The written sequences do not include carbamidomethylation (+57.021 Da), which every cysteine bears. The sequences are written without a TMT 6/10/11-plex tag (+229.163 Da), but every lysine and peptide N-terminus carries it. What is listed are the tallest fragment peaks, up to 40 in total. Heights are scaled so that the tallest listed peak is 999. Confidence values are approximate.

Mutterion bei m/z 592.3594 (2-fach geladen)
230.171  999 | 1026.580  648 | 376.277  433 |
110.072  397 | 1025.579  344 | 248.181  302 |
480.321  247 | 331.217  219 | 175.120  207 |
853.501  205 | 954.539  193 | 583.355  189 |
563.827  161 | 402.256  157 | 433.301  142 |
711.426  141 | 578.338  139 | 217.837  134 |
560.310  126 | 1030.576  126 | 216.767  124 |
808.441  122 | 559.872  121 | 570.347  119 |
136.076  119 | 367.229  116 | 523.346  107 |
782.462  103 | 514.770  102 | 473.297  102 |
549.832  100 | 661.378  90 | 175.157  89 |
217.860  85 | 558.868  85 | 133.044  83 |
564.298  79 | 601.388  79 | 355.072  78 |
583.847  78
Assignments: y1 +K = 376.277; y2 +F = 523.346; y4 +ST = 711.426; y5 +A = 782.462; y6 +A = 853.501; b1 +T = 331.217; b2 +A = 402.256; b3 +A = 473.297; b5 +ST = 661.378; b6 +F = 808.441; prec-H2O²⁺ = 583.355; prec-NH3²⁺ = 583.847; whole tag = 230.171
Match: TAASTFK
Est. probability: 99%
Modified residues: only the fixed ones; Formula: C48[13C]8H92N10[15N]2O15; Calculated monoisotopic mass: 1182.7014 Da; Precursor mass error: +2.4 ppm; Intensity explained: 39%; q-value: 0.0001; From protein: TBC1 domain family member 20 (Tbc1d20, F7EVY6); Protein positions: 319-325; Organism: Rattus norvegicus; Observed mass: 1182.704 Da

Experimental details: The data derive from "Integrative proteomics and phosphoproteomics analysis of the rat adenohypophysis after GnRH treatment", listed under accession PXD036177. The material is from Rattus norvegicus. For digestion, trypsin was used. MS2 spectra: HCD, acquired on Q Exactive HF.